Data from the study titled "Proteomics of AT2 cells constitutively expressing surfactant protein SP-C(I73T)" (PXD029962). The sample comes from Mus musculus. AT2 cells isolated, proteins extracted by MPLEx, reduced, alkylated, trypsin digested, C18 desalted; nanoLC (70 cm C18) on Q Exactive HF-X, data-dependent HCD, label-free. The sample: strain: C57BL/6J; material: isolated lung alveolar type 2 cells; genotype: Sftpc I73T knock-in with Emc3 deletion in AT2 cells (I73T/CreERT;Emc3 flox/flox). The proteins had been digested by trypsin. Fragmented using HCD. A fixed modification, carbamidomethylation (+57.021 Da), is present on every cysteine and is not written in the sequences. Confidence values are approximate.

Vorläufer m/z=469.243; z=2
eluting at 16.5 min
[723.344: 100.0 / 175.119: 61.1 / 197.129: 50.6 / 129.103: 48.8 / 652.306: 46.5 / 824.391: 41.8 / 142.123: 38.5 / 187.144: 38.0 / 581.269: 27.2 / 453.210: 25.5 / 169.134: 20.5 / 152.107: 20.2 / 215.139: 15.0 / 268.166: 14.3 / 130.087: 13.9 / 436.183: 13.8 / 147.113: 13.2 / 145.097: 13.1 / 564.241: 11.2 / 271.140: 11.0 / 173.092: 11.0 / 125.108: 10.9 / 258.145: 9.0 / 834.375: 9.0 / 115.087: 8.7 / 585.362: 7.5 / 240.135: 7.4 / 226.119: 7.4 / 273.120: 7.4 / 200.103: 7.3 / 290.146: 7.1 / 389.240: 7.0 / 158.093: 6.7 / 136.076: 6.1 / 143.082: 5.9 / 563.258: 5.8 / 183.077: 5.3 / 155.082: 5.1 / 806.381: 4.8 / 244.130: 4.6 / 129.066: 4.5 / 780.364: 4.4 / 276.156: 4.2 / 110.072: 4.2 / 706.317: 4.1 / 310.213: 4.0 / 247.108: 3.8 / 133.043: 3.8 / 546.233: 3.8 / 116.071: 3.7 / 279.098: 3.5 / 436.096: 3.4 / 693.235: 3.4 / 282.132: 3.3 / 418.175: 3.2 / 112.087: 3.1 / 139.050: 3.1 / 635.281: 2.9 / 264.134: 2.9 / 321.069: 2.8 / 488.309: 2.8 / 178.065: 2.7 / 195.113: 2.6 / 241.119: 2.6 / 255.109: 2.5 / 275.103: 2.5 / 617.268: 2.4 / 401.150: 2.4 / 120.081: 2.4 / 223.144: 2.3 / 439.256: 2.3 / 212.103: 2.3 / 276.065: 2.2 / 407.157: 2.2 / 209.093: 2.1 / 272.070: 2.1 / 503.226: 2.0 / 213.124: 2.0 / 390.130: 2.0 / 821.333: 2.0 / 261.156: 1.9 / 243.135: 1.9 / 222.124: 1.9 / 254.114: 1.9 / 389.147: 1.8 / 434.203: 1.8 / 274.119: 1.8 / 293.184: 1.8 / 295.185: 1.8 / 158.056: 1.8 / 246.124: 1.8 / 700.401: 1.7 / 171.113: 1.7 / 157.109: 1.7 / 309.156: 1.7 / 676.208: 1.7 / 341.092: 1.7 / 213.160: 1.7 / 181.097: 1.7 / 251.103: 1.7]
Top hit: LTAAQYDR (prob. 0.99)
PTMs: none
Formula: C40H64N12O14
Theoretical neutral mass: 936.4665 Da
Bond coverage: 7 of 7
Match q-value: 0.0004
Protein: Periplakin (Ppl, Q9R269)
Location: 1729-1736
Species: Mus musculus
Measured neutral mass: 936.471 Da
Order not fixed by the main ion series: none
Annotated peaks: 175.119 is y1, 290.146 is y2, 453.210 is y3, 581.269 is y4, 652.306 is y5, 723.344 is y6, 824.391 is y7, 215.139 is b2, 157.109 is y1-H2O, 158.093 is y1-NH3, 273.120 is y2-NH3, 436.183 is y3-NH3, 563.258 is y4-H2O, 564.241 is y4-NH3, 282.132 is y4-H2O++, 635.281 is y5-NH3, 706.317 is y6-NH3, 806.381 is y7-H2O, 197.129 is b2-H2O, 268.166 is b3-H2O, 187.144 is a2, 115.087 is internal AA-CO, 143.082 is internal AA, 145.097 is internal TA-CO, 155.082 is internal TA-H2O, 173.092 is internal TA, 200.103 is internal AQ, 226.119 is internal TAA-H2O, 244.130 is internal TAA, 251.103 is internal YD-CO, 271.140 is internal AAQ, 279.098 is internal YD, 407.157 is internal QYD, 434.203 is internal AAQY, 112.087 is immonium R-NH3, 136.076 is immonium Y